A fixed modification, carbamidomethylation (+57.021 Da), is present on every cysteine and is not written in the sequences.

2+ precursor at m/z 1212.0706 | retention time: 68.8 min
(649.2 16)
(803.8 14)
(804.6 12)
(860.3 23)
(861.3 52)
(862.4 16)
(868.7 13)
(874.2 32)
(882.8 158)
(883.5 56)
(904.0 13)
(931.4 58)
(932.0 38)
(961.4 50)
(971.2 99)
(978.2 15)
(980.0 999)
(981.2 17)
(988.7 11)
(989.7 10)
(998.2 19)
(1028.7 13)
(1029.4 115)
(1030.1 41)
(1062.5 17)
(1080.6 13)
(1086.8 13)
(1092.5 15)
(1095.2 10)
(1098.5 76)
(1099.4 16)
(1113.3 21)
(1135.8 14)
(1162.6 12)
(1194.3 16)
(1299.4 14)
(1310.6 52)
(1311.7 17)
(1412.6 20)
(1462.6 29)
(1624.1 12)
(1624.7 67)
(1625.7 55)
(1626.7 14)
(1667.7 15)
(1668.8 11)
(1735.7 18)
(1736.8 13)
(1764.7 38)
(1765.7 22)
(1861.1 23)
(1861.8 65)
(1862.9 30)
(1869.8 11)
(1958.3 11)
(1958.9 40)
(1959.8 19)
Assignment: SYDVPPPPMEPDHPFYSNISK[Label:13C(6)]
Estimated probability: 99%
Molecular formula: C105[13C]6H157N25O34S
Theoretical neutral mass: 2422.1247 Da
Intensity explained: 71%
Source protein: Phosphoglycerate mutase 1 (Pgam1, Q9DBJ1)
Position in protein: 118-138
Organism: Mus musculus
Fragment ions:
m/z 882.8: y15^2+
m/z 931.4: y16^2+
m/z 961.4: y8
m/z 971.2: y17-H2O^2+
m/z 980.0: y17^2+
m/z 1029.4: y18^2+
m/z 1098.5: y9
m/z 1099.4: y9 isotope
m/z 1113.3: b10
m/z 1310.6: y11
m/z 1311.7: y11 isotope
m/z 1462.6: b13
m/z 1764.7: y15
m/z 1765.7: y15 isotope
m/z 1861.8: y16
m/z 1862.9: y16 isotope
m/z 1869.8: b16
m/z 1958.9: y17
m/z 1959.8: y17 isotope

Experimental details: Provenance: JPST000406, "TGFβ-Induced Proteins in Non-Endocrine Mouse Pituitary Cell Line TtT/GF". The sample under study is from Mus musculus. Sample conditions: strain: TtT/GF; material: cultured cells; silac mix: vehicle (light) and TGFβ (heavy); fraction: fraction 4. The digestion used trypsin. Acquisition was done on LTQ Orbitrap. Low-resolution MS/MS; allow 0.5 m/z on fragment masses.